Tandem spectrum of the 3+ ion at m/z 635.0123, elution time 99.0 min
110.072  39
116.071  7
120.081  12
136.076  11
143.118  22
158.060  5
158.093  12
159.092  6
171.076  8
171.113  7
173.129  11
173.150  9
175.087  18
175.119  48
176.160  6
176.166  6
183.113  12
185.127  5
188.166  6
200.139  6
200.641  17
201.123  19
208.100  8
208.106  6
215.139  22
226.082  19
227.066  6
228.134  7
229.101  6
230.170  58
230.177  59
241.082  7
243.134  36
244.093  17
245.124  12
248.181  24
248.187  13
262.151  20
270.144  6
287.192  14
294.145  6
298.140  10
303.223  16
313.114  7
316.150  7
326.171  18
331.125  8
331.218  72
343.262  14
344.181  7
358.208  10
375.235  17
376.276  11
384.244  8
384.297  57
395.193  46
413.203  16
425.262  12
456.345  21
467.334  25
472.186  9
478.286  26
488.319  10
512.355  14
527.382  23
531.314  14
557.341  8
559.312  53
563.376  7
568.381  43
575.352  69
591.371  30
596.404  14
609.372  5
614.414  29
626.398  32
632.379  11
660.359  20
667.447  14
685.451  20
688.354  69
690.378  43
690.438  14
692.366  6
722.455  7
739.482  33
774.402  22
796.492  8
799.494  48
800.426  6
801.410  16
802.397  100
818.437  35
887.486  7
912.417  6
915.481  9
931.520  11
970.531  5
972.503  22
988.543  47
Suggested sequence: [TMT6plex]-TPMENIGLQDSLLSR, high, 99%
Modifications: a TMT 6/10/11-plex tag on the N-terminus; Chemical formula: C78[13C]4H140N21[15N]O27S; Bonds covered: 13 of 14; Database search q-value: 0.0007; Protein match: DNA replication licensing factor MCM3 (MCM3, P25205); Measured neutral mass: 1902.015 Da; Order not fixed by the main ion series: P2-M3
Fragment matches: 175.119 (y1), 262.151 (y2), 375.235 (y3), 488.319 (y4), 575.352 (y5), 690.378 (y6), 818.437 (y7), 931.520 (y8), 988.543 (y9), 331.218 (b1), 559.312 (b3), 688.354 (b4), 802.397 (b5), 915.481 (b6), 972.503 (b7), 158.093 (y1-NH3), 245.124 (y2-NH3), 358.208 (y3-NH3), 557.341 (y5-H2O), 800.426 (y7-H2O), 801.410 (y7-NH3), 970.531 (y9-H2O), 303.223 (a1), 531.314 (a3), 660.359 (a4), 774.402 (a5), 887.486 (a6), 298.140 (int(DSL-H2O)), 313.114 (int(QDS-H2O)), 316.150 (int(DSL)), 331.125 (int(QDS)), 472.186 (int(PMEN)), 230.170 (cleaved tag)

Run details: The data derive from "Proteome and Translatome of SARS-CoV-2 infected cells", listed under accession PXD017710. The sample under study is from Homo sapiens. Recorded for this sample: run type: fraction series; material: cells; fraction: 5. The proteins underwent trypsin digestion. Instrument and fragmentation method: Q Exactive HF, HCD.